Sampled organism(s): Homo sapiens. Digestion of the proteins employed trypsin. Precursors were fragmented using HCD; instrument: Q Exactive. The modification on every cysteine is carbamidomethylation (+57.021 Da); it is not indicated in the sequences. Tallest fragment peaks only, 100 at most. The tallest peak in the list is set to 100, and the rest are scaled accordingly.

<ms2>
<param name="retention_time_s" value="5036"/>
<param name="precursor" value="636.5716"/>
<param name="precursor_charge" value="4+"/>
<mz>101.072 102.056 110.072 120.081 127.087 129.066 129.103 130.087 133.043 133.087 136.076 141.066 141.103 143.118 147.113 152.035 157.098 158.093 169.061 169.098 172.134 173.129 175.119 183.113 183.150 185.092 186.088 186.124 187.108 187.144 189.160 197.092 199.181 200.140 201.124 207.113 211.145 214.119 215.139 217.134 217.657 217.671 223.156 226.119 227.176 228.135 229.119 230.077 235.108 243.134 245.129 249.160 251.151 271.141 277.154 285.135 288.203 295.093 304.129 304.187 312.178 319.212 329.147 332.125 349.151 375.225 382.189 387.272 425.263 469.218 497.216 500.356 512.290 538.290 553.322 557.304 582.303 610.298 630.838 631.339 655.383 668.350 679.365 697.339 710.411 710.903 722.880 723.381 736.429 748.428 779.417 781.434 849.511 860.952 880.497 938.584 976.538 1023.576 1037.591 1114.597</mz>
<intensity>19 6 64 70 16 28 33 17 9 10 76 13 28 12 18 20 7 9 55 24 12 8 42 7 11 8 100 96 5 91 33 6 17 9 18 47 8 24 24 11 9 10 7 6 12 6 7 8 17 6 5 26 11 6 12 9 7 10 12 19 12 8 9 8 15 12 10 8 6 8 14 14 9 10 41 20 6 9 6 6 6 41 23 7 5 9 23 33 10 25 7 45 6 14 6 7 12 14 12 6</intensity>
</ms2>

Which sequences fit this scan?
NVDPFHIYFCNLK[GG]IDGALHR
Estimated confidence: confident

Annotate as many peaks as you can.
110.072: immonium H, 120.081: immonium F, 133.043: immonium C(cam), 136.076: immonium Y, 158.093: y(1)-NH3, 175.119: y(1), 186.124: a(2), 197.092: b(2)-NH3, 214.119: b(2), 312.178: y(2), 329.147: b(3), 382.189: int PFH, 425.263: y(3), 497.216: int DPFH, 512.290: y(8)++, 553.322: y(5), 668.350: y(6), 781.434: y(7), 1023.576: y(8)

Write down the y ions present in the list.
y1, y2, y3, y5, y6, y7 and y8.

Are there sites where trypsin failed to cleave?
The peptide contains none.

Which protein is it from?
tRNA methyltransferase 10 homolog C (TRMT10C, Q7L0Y3), residues 237 to 256.

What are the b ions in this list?
b2 and b3.